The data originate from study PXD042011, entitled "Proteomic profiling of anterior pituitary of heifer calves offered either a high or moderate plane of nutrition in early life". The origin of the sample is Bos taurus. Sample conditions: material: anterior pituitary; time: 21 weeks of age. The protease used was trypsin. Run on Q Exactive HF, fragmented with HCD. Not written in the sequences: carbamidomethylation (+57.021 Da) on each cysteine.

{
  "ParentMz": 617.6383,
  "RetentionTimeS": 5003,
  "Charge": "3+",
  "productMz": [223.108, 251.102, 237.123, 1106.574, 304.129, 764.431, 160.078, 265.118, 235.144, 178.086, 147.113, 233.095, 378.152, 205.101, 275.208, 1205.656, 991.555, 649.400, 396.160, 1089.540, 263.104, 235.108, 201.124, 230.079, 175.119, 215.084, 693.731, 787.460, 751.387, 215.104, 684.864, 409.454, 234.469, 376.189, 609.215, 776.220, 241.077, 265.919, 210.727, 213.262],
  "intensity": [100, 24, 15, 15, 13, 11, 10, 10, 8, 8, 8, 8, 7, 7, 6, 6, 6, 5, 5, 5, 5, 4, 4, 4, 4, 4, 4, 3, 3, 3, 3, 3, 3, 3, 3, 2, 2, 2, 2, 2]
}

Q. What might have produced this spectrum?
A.
#1 SYMTYVDNIDNFLKK	0.99

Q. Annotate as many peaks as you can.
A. 147.113 -> y1 +K, 275.208 -> y2 +K, 649.400 -> y5 +NFL, 764.431 -> y6 +D, 991.555 -> y8 +NI, 1106.574 -> y9 +D, 1205.656 -> y10 +V, 684.864 -> y11 2+ +Y, 251.102 -> b2 +SY, 233.095 -> b2-H2O, 223.108 -> a2, 215.104 -> internal VD, 230.079 -> internal DN, 237.123 -> internal TY-CO, 265.118 -> internal TY, 396.160 -> internal YMT

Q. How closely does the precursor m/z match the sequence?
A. Referenced to the computed m/z of 617.6380, the error is +0.6 ppm.

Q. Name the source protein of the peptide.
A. Sodium/potassium-transporting ATPase subunit beta (ATP1B1, G3MWR4), residues 97 to 111.